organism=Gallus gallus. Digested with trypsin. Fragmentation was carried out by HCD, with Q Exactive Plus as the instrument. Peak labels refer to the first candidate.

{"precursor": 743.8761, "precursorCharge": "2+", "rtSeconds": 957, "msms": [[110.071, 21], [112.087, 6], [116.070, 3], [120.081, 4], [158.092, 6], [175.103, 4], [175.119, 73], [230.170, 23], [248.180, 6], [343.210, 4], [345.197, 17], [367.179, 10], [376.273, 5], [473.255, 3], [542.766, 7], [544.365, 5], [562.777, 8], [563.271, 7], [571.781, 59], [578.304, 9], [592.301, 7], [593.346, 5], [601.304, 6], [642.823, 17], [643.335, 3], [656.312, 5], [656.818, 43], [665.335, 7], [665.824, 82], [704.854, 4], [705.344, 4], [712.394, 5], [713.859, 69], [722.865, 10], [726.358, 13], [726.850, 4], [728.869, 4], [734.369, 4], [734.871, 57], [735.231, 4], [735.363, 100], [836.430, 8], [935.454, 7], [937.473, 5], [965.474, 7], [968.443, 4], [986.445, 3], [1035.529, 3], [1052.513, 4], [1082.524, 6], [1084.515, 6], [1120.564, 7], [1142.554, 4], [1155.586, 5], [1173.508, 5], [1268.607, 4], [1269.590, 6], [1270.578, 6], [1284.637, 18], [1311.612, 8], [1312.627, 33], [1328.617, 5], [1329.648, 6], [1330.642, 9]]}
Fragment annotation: no ion series assigned
Peptide candidates: no confident match
Observed mass: 1485.738 Da